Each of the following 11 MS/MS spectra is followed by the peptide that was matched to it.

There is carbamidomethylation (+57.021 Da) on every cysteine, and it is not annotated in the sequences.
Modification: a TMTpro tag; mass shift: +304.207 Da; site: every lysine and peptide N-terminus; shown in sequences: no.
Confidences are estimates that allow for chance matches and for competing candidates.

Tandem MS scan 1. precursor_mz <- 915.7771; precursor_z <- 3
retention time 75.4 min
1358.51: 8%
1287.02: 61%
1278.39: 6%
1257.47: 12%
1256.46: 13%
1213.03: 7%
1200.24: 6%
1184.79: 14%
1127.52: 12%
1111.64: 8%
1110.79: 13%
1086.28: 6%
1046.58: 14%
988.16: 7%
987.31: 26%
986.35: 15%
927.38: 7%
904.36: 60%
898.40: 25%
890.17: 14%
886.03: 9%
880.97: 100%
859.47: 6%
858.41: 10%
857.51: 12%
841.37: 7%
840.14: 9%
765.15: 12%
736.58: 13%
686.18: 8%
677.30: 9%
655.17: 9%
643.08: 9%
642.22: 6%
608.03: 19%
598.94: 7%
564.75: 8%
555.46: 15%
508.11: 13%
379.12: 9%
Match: VATTYSSLSSSTGNVEDSFEGFR (0.90)
Calculated mass: 2744.3102 Da
Source protein: Isoform 6 of PDZ and LIM domain protein 5 (PDLIM5, Q96HC4-6)
Peak annotations: y3 = 379.12, y4 = 508.11, y5 = 655.17, y8 = 986.35, y11 = 1256.46, b4 = 677.30, b6 = 927.38, b8 = 1127.52, b21^2 = 1213.03, b12-H2O^2 = 736.58, y11 isotope = 1257.47

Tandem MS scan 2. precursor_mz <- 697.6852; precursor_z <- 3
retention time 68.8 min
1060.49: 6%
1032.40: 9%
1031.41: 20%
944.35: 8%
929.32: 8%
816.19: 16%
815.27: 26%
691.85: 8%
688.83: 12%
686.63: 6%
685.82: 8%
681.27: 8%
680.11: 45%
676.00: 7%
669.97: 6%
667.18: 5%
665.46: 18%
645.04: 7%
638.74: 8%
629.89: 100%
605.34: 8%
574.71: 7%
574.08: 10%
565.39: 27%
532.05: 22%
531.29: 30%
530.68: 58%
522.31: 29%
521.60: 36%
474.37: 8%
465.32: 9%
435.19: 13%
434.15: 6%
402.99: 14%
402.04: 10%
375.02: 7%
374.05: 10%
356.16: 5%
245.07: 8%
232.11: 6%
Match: EPTLDSISELPEEDGR (0.90)
Calculated mass: 2090.0340 Da
Source protein: Obscurin (OBSCN, Q5VST9)
Peak annotations: y2 = 232.11, y5 = 605.34, y7 = 815.27, y8 = 944.35, y9 = 1031.41, b1 = 434.15, b2 = 531.29, b6^2 = 474.37, b7 = 1060.49, b7^2 = 530.68, b8^2 = 574.08, b9^2 = 638.74, b8-H2O^2 = 565.39, b9-H2O^2 = 629.89, precursor-H2O^3 = 691.85, y7 isotope = 816.19, y9 isotope = 1032.40

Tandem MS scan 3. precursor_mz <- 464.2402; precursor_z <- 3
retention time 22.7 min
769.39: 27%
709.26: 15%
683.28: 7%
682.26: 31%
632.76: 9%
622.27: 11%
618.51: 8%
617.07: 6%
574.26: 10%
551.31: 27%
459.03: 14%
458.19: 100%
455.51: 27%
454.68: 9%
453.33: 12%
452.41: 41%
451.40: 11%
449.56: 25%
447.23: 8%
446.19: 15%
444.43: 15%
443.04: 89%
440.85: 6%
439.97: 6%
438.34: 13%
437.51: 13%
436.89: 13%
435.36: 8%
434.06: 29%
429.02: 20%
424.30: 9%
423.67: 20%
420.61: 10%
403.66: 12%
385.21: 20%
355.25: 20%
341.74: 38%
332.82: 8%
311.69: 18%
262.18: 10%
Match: M[+15.9949]VASPDSHAR (0.90)
Calculated mass: 1389.6995 Da
Source protein: Alpha-sarcoglycan (SGCA, Q16586)
Peak annotations: y6 = 682.26, y6^2 = 341.74, y7 = 769.39, y7^2 = 385.21, y8^2 = 420.61, b2 = 551.31, b3 = 622.27, b4 = 709.26, b5^2 = 403.66, y6-H2O^2 = 332.82, a1 = 424.30, b1 or b6-H2O^2 = 452.41, precursor-H2O^3 = 458.19, y6 isotope = 683.28

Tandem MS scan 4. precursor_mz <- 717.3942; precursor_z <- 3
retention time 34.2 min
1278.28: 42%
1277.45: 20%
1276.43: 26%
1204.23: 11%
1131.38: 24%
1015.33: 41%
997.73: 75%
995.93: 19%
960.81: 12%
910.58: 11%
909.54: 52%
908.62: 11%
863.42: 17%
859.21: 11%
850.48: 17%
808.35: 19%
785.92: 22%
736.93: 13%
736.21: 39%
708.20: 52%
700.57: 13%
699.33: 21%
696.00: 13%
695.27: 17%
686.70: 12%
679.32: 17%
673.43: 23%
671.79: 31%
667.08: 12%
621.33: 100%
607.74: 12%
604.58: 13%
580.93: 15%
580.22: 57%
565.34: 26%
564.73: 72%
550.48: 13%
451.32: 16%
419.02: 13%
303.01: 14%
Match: TQSQNQHITEVEK (0.99)
Calculated mass: 2149.1624 Da
Source protein: Xin actin-binding repeat-containing protein 2 (XIRP2, A4UGR9)
Peak annotations: y1 = 451.32, y3 = 679.32, y4 = 808.35, y5 = 909.54, b5 = 863.42, b7^2 = 564.73, b9^2 = 671.79, b10^2 = 736.21, b11^2 = 785.92, b12^2 = 850.48, y7^2 or y2 = 580.22, b3 or b8^2 = 621.33, y5 isotope = 910.58

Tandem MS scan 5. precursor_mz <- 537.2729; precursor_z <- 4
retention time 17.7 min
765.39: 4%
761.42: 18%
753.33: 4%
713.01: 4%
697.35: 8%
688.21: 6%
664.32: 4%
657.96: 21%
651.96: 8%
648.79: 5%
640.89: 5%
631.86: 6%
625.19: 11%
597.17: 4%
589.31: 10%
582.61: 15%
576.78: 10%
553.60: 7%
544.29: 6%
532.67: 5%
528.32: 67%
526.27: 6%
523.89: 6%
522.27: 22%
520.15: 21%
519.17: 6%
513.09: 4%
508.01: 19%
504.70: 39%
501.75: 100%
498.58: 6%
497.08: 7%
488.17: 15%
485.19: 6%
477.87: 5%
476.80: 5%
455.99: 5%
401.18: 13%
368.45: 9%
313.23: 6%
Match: NTPSQHSHSIQHSPER (0.99)
Calculated mass: 2145.0636 Da
Source protein: Bcl-2-associated transcription factor 1 (BCLAF1, Q9NYF8)
Peak annotations: y3 = 401.18, y4 = 488.17, y5 = 625.19, y6 = 753.33, y11^2 = 657.96, y13^2 = 765.39, b2 = 520.15, b9^2 = 640.89, b10^2 = 697.35, b11^2 = 761.42, b11^3 = 508.01, b13^3 = 582.61, y13-H2O^3 = 504.70, y15^3 or b13-H2O^3 = 576.78, y10^2 or a3 = 589.31

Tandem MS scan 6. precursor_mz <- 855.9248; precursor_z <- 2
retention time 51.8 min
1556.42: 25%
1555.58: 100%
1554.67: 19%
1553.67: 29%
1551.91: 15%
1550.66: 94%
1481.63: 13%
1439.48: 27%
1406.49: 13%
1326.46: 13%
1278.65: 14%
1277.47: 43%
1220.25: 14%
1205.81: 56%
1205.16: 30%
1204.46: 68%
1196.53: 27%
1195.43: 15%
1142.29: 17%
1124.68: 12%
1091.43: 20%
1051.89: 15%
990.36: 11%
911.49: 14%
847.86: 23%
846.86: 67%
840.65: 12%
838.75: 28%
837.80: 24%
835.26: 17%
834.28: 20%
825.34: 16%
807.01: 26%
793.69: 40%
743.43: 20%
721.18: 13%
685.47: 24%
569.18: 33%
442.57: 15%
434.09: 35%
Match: EWTCSSSPSLPR (0.99)
Calculated mass: 1709.8368 Da
Source protein: Intelectin-1 (ITLN1, Q8WWA0)
Peak annotations: y5 = 569.18, y7 = 743.43, y9 = 990.36, y10 = 1091.43, y11 = 1277.47, b1 = 434.09, b3 = 721.18, b7 = 1142.29, b9 = 1326.46, b10 = 1439.48, precursor-H2O^2 = 846.86, y11 isotope = 1278.65

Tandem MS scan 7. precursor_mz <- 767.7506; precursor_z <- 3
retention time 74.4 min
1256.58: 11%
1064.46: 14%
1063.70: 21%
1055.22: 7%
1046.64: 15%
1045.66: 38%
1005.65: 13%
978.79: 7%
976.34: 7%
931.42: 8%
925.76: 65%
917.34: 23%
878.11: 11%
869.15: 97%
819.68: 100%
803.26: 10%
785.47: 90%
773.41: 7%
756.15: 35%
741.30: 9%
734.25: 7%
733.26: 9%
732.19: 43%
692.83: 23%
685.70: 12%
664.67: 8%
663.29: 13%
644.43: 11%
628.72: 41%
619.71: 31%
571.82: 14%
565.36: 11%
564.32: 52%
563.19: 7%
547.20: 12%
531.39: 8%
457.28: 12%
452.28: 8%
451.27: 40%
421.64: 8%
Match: ILIESANPLENAGQDSAVR (0.99)
Calculated mass: 2300.2297 Da
Source protein: Titin (TTN, Q8WZ42)
Peak annotations: y5 = 547.20, y7 = 732.19, y8 = 803.26, y9 = 917.34, y12 = 1256.58, y13^2 = 685.70, b2 = 531.39, b3 = 644.43, b4 = 773.41, b6 = 931.42, b7 = 1045.66, b10^2 = 692.83, b12^2 = 785.47, b14^2 = 878.11, b16^2 = 978.79, b14-H2O^2 = 869.15, b17-H2O^2 = 1005.65, b18-H2O^2 = 1055.22, y12^2 or b9^2 = 628.72, y7 isotope = 733.26, b7 isotope = 1046.64

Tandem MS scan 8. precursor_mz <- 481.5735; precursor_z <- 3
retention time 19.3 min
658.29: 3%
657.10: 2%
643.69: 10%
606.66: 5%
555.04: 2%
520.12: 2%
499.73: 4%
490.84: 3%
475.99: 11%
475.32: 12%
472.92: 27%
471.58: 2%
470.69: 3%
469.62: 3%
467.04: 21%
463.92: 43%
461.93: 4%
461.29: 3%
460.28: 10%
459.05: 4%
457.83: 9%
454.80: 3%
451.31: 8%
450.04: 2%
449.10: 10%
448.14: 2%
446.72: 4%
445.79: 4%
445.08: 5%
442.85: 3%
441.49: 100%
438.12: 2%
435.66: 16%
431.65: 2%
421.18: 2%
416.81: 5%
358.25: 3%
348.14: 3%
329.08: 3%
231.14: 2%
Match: HLCAHGQCR (0.90)
Calculated mass: 1441.6992 Da
Source protein: Latent-transforming growth factor beta-binding protein 1 (LTBP1, Q14766)
Peak annotations: y4 = 520.12, b6^2 = 490.84, precursor-H2O^3 = 475.99

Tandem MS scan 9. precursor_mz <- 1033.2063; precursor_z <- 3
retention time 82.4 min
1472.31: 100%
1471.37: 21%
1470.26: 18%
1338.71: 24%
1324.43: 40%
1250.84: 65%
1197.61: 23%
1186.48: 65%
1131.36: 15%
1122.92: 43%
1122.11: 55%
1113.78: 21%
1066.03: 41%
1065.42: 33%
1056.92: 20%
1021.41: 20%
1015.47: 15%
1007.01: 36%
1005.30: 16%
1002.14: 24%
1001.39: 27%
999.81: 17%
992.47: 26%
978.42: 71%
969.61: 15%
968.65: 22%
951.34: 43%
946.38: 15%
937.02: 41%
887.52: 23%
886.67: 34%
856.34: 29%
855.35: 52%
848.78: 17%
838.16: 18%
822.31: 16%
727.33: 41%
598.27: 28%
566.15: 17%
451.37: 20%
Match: RAGGANSNVFSMFEQTQIQEFK (0.90)
Calculated mass: 3096.5948 Da
Source protein: Myosin regulatory light chain 2, ventricular/cardiac muscle isoform (MYL2, P10916)
Peak annotations: y1 = 451.37, y2 = 598.27, y3 = 727.33, y4 = 855.35, y5 = 968.65, y7 = 1197.61, b9^2 = 566.15, b13^2 = 822.31, b14^2 = 886.67, b15^2 = 951.34, b16^2 = 1001.39, b17^2 = 1065.42, b18^2 = 1122.11, b19^2 = 1186.48, b20^2 = 1250.84, b21^2 = 1324.43, b8-NH3 = 1015.47, b16-H2O^2 = 992.47, b17-NH3^2 or b17-H2O^2 = 1056.92, y4 isotope = 856.34, y5 isotope = 969.61

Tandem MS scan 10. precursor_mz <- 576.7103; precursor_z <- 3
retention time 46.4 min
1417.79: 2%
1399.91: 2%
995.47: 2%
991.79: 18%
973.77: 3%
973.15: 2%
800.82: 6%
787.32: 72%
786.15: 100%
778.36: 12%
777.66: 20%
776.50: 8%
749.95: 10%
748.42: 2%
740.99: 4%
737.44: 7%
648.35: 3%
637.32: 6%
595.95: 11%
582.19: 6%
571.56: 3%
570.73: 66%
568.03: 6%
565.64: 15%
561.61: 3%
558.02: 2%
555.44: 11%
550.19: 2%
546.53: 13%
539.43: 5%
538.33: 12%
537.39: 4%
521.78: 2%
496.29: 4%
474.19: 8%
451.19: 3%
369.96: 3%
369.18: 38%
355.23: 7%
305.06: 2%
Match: KGPVSLSK (0.95)
Calculated mass: 1727.1127 Da
Source protein: Transcription factor AP-2-alpha (TFAP2A, P05549)
Peak annotations: y1 = 451.19, y2 = 538.33, y7 = 991.79, b1 = 737.44, b1^2 = 369.18, b6^2 = 595.95, b2-H2O = 776.50, b2-NH3 = 777.66, precursor-H2O^3 = 570.73

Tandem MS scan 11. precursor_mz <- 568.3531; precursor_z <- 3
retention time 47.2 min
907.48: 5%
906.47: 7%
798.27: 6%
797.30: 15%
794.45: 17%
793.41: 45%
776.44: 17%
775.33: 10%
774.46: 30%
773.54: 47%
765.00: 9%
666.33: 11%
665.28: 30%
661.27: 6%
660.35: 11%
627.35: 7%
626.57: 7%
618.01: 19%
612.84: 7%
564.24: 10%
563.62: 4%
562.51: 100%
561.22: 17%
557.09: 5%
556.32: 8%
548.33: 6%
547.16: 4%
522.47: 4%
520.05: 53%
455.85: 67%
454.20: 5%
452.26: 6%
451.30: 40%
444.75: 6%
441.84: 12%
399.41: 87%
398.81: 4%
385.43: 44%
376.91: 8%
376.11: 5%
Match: IQNHIQTLK (0.99)
Calculated mass: 1702.0387 Da
Source protein: Dystrophin (DMD, P11532)
Peak annotations: y1 = 451.30, y2 = 564.24, y3 = 665.28, y4 = 793.41, y5 = 906.47, y6^2 = 522.47, b3 = 660.35, b4 = 797.30, b4^2 = 399.41, b5^2 = 455.85, b6^2 = 520.05, y4-NH3 = 776.44, b7-H2O^2 = 561.22, b8-H2O^2 = 618.01, precursor-H2O^3 = 562.51, y1 isotope = 452.26, b3 isotope = 661.27, y3 isotope = 666.33, y4 isotope = 794.45, b4 isotope = 798.27, y5 isotope = 907.48

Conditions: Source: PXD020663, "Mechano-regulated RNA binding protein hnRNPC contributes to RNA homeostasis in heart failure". Origin (species): Homo sapiens. The study asks how extracellular matrix remodelling in heart failure changes the RNA-binding protein hnRNPC, its localisation to the sarcomeric Z-disk, and alternative splicing. The proteomics part uses hnRNPC immunoprecipitation and TMT-labelled quantitative proteomics. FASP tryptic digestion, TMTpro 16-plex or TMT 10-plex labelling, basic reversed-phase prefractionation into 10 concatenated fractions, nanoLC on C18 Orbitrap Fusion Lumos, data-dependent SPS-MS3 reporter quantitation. Enzyme used for proteolysis: trypsin. MS/MS on Orbitrap Fusion Lumos, fragmentation by CID. Expect fragment mass errors of up to 0.5 m/z.